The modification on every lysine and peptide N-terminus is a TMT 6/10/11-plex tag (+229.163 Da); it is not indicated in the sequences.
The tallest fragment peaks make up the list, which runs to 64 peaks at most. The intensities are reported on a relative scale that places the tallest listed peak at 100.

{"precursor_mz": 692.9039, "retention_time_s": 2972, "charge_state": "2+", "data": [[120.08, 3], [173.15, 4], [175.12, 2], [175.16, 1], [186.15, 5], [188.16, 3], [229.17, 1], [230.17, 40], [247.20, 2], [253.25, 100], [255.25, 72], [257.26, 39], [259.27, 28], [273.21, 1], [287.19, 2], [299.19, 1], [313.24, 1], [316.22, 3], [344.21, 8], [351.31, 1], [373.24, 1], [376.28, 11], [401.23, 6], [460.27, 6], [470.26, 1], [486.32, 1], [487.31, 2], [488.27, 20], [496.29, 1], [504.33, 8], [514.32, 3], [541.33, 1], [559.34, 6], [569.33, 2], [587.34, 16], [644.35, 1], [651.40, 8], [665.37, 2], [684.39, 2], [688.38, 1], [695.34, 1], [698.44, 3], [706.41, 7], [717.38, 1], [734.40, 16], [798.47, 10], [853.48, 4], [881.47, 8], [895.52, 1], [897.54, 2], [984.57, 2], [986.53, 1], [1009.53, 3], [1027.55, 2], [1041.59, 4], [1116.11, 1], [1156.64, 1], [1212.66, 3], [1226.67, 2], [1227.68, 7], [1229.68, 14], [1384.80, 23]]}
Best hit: NGSVFFQK
Estimated probability: 0.99
Next best: -
Elemental formula: C59[13C]8H103N13[15N]2O16 | Calculated mass: 1383.7916 Da | Error: +1.2 ppm | Explained intensity: 42% | Cleavages seen: 7 of 7 | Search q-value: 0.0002 | Order taken from the database: none
Marked peaks: 230.17 -> cleaved tag; 1384.80 -> precursor; 488.27 -> b3; 587.34 -> b4; 734.40 -> b5; 376.28 -> y1; 798.47 -> y4; 651.40 -> y3; 504.33 -> y2; 344.21 -> b1; 881.47 -> b6; 706.41 -> a5; 401.23 -> b2; 559.34 -> a4; 460.27 -> a3; 853.48 -> a6; 1041.59 -> y7; 316.22 -> a1; 120.08 -> imm. F; 1009.53 -> b7; 569.33 -> b4-H2O; 897.54 -> y5; 487.31 -> y2-NH3; 684.39 -> precursor-NH3²⁺; 984.57 -> y6; 373.24 -> a2; 486.32 -> y2-H2O; 470.26 -> b3-H2O; 717.38 -> b5-NH3

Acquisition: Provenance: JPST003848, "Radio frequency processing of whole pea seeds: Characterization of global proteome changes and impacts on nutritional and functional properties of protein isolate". Sample species: Lathyrus oleraceus subsp. oleraceus. Sample details: material: seed protein isolate. Digested with trypsin. The instrument was Q Exactive.